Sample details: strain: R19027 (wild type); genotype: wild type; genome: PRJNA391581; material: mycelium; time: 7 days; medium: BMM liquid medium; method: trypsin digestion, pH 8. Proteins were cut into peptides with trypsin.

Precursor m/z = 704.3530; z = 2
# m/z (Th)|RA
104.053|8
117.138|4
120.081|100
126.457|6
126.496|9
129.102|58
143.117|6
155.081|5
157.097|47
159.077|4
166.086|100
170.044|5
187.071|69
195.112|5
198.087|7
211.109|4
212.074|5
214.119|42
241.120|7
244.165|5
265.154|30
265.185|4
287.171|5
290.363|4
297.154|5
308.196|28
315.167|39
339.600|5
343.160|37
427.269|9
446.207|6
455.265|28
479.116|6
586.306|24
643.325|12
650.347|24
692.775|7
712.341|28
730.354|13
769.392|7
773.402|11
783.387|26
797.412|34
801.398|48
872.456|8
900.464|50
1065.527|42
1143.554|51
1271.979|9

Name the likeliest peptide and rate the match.
GVGEPPLFMGSAVF
Confidence: 99%

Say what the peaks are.
166.086 y1, 120.081 immonium F, 187.071 internal GE, 129.102 a2, 1143.554 b12, 157.097 b2, 214.119 b3, 315.167 a4, 343.160 b4, 797.412 b8, 265.154 y2, 308.196 internal PPL, 455.265 internal PPLF, 586.306 internal PPLFM, 650.347 b7, 643.325 internal PPLFMG, 104.053 immonium M, 195.112 internal PP, 159.077 internal SA

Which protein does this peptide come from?
xanthine dehydrogenase (SMACR_04084, A0A8S8ZLZ7), residues 1291 to 1304.

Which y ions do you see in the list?
y1 and y2.

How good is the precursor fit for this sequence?
The computed m/z is 704.3525; the error is therefore +0.7 ppm.

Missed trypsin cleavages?
No, none.